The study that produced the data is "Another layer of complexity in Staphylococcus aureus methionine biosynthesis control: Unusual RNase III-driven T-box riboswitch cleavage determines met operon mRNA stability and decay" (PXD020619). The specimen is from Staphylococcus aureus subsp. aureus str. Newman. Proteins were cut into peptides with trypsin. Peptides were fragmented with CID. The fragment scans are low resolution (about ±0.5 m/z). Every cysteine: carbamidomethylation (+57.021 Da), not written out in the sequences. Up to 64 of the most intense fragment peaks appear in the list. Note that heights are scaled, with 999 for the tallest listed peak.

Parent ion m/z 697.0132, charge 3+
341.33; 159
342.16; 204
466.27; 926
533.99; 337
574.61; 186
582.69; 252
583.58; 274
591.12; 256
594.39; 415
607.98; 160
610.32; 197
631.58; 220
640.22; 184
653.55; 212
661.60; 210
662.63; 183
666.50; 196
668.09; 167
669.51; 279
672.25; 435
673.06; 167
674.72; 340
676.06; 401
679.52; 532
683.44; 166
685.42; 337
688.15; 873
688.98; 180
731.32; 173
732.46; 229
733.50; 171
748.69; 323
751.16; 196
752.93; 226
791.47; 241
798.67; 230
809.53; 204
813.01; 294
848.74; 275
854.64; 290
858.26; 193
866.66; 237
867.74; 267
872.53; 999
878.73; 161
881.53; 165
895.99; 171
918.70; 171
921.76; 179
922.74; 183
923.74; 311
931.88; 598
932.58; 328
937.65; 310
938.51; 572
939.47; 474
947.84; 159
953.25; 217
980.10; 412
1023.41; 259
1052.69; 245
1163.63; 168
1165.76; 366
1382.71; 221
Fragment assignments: {"y4": 466.27, "y5": 594.39, "y7": 854.64, "y9++": 533.99, "y10++": 591.12, "y14++": 867.74, "y15++": 931.88, "b5": 666.50, "b8": 1023.41, "b11": 1382.71, "b12++": 748.69, "b16++": 953.25, "a7": 881.53}
ID: LLEFYDQNPDFIQPPSR[+10.0083]
Confidence: near certain, 99%
Other contenders: n/a
Formula: C90[13C]6H139N19[15N]4O29; Calculated monoisotopic mass: 2088.0192 Da; Precursor mass error: -0.7 ppm; Backbone bonds with an ion: 10 of 16; Protein: Methionine--tRNA ligase (metG, P67578); Protein's organism: Staphylococcus aureus; Observed mass: 2088.018 Da